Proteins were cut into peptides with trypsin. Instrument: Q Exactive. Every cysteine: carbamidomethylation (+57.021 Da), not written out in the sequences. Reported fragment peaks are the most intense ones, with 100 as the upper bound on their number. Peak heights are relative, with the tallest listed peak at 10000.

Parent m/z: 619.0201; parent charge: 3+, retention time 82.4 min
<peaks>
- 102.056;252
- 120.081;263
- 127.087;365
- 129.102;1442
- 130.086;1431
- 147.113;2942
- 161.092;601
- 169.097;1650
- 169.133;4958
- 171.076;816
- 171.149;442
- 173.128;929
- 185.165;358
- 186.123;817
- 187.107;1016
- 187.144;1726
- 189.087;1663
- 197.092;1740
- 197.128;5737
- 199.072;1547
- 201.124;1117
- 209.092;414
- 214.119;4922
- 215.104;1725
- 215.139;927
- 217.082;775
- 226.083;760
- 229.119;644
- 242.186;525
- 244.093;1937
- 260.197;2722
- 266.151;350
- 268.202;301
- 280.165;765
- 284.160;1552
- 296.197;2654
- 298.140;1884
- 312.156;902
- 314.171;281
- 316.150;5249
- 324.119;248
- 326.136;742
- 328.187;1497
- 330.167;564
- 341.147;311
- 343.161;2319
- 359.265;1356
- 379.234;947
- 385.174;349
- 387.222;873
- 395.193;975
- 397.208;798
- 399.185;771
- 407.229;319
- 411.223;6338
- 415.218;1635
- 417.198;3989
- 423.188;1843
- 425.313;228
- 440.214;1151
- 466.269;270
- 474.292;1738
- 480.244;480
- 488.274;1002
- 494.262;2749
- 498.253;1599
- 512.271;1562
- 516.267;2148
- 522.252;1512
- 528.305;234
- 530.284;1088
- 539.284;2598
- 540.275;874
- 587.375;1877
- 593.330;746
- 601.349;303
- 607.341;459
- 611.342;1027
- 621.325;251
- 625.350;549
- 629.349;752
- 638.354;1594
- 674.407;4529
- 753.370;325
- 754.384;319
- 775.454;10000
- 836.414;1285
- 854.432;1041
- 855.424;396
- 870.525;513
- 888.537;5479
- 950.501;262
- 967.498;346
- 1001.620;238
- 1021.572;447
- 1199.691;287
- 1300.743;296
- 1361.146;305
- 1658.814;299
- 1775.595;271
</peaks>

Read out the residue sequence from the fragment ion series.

Precursor m/z 619.0201 at 3+ works out to 1854.038 Da neutral mass.

y series, read from the C-terminus, beginning at water plus a proton (19.018):
y1 147.113: +128.095 = K
y2 260.197: +113.084 = L/I
y3 359.265: +99.068 = V
y4 474.292: +115.027 = D
y5 587.375: +113.083 = L/I
y6 674.407: +87.032 = S
y7 775.454: +101.047 = T
y8 888.537: +113.083 = L/I
y9 1001.620: +113.083 = L/I
From the last y ion to the intact peptide (MH+): 853.43 = an open gap

From the N-terminus, the b series, with one proton (1.007) as its origin:
b2 214.119: +213.112 = a gap that fits G + R, or N + V (order open)
b3 343.161: +129.042 = E
b4 440.214: +97.053 = P
b5 539.284: +99.070 = V
b6 638.354: +99.070 = V
b7 753.370: +115.016 = D
b8 854.432: +101.062 = T
b9 967.498: +113.066 = L/I

Reading, N- to C-terminus: <gap 213.112>EPVVDTLLTSLDVLK (unresolved stretches are given as masses). Mass does not tell L from I, so L stands for either.

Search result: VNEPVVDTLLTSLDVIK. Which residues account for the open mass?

213.112 Da is VN, whose residues add up to 213.111.
Its calculated mass is 1854.035 Da, and the precursor gives 1854.038.

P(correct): 99%
Peaks accounted for:
- 775.454: y7
- 411.223: internal PVVD
- 197.128: internal PV
- 888.537: y8
- 316.150: internal VDT
- 169.133: internal PV-CO
- 214.119: b2
- 674.407: y6
- 417.198: internal TSLD
- 147.113: y1
- 260.197: y2
- 296.197: internal PVV
- 539.284: b5
- 343.161: b3
- 244.093: internal NE
- 298.140: internal VDT-H2O
- 587.375: y5
- 423.188: b4-NH3
- 197.092: b2-NH3
- 474.292: y4
- 187.144: internal TL-CO
- 215.104: internal VD
- 189.087: internal TS
- 415.218: internal VVDT
- 638.354: b6
- 512.271: internal PVVDT
- 199.072: internal DT-H2O
- 522.252: b5-NH3
- 328.187: internal LDV
- 129.102: y1-H2O
- 130.086: y1-NH3
- 359.265: y3
- 836.414: b8-H2O
- 440.214: b4
- 201.124: internal SL
- 854.432: b8
- 187.107: internal VD-CO
- 173.128: internal SL-CO
- 215.139: internal TL
- 312.156: internal DTL-H2O
- 186.123: a2
- 171.076: internal TS-H2O
- 217.082: internal DT
- 226.083: internal NE-H2O
- 326.136: b3-NH3
- 229.119: internal LD
- 161.092: internal TS-CO
- 330.167: internal DTL
- 242.186: y2-H2O
- 870.525: y8-H2O
- 967.498: b9
- 753.370: b7
- 341.147: internal NEP
- 1199.691: y11-H2O
- 314.171: internal VVD
- 102.056: Imm-E
- 621.325: b6-NH3
- 1001.620: y9